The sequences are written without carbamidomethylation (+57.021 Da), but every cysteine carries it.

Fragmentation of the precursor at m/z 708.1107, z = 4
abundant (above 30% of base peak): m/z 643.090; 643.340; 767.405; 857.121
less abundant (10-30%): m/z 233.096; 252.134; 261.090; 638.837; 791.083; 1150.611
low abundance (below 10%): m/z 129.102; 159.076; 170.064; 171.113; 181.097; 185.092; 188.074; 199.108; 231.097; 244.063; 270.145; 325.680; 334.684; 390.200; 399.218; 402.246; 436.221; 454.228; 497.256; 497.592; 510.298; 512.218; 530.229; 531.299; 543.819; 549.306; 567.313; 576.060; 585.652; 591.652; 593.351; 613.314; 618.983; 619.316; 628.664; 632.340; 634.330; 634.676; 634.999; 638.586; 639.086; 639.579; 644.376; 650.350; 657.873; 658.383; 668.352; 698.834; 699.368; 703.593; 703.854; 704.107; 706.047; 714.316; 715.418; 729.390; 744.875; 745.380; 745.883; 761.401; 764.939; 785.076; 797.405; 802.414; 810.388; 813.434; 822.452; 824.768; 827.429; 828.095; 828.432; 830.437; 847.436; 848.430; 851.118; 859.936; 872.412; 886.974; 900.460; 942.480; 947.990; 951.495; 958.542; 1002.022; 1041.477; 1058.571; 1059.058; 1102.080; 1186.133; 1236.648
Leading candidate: MEPTAPSLTEEDLTEVKKDALENLR (0.99)
Modified residues: none
Share of listed intensity explained: 80%
Order not shown by the fragments: M1-E2, L13-T14, N23-R25
Fragment annotation: 402.25 (y_3), 531.30 (y_4), 644.38 (y_5), 715.42 (y_6), 830.44 (y_7), 958.54 (y_8), 543.82 (y_9(2+)), 593.35 (y_10(2+)), 657.87 (y_11(2+)), 764.94 (y_13(2+)), 510.30 (y_13(3+)), 822.45 (y_14(2+)), 886.97 (y_15(2+)), 591.65 (y_15(3+)), 951.50 (y_16(2+)), 634.68 (y_16(3+)), 1002.02 (y_17(2+)), 668.35 (y_17(3+)), 1058.57 (y_18(2+)), 706.05 (y_18(3+)), 1102.08 (y_19(2+)), 1150.61 (y_20(2+)), 767.41 (y_20(3+)), 1186.13 (y_21(2+)), 791.08 (y_21(3+)), 1236.65 (y_22(2+)), 824.77 (y_22(3+)), 857.12 (y_23(3+)), 643.09 (y_23(4+)), 261.09 (b_2), 530.23 (b_5), 714.32 (b_7), 942.48 (y_16-H2O(2+)), 512.22 (b_5-H2O), 233.10 (a_2), 703.85 (precursor-NH3(4+)), 171.11 (internal-PT-CO), 181.10 (internal-PT-H2O), 185.09 (internal-PS), 199.11 (internal-PT), 231.10 (internal-TE), 252.13 (internal-PTA-H2O), 270.15 (internal-PTA), 454.23 (internal-PTAPS), 567.31 (internal-PTAPSL), 643.34 (y_23(4+) isotope), 704.11 (precursor-NH3(4+) isotope)

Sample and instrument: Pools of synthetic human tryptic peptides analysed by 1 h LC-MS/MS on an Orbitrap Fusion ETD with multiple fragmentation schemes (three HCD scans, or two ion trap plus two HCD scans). Sample details: run type: standard. Method used for fragmentation: HCD. These are synthetic peptides, not a digest.